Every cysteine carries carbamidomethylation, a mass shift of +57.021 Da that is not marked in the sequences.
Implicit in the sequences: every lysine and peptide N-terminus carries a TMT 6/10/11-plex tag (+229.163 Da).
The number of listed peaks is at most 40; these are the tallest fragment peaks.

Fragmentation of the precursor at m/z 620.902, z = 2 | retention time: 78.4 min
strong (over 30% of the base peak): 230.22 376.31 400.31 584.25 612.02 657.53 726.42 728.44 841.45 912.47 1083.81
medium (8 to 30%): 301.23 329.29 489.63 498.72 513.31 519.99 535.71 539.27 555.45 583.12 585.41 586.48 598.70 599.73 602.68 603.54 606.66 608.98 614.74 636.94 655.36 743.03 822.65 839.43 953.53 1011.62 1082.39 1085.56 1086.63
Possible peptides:
- VALAAALNLR | very high
Calculated monoisotopic mass: 1239.7866 Da; Matched intensity: 51%; Cleavages seen: 8 of 9; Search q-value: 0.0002; From protein: Mevalonate kinase (Mvk, Q9R008); Position in protein: 27-36; Observed mass: 1239.789 Da; Stretches of unproven order: L9-R10
Fragment ions:
m/z 657.53: y6
m/z 728.44: y7
m/z 841.45: y8
m/z 912.47: y9
m/z 400.31: b2
m/z 513.31: b3
m/z 584.25: b4
m/z 655.36: b5
m/z 726.42: b6
m/z 839.43: b7
m/z 953.53: b8
m/z 301.23: a1
m/z 329.29: b1 or y6^2
m/z 612.02: precursor-H2O^2
m/z 585.41: b4+i

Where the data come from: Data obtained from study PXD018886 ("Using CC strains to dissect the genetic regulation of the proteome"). Taxon: Mus musculus. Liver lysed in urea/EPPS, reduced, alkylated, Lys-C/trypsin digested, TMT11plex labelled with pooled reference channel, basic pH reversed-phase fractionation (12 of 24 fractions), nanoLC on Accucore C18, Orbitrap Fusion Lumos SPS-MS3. Enzymatic digestion was performed using trypsin. Measured on Orbitrap Fusion Lumos (CID). Expect fragment mass errors of up to 0.5 m/z.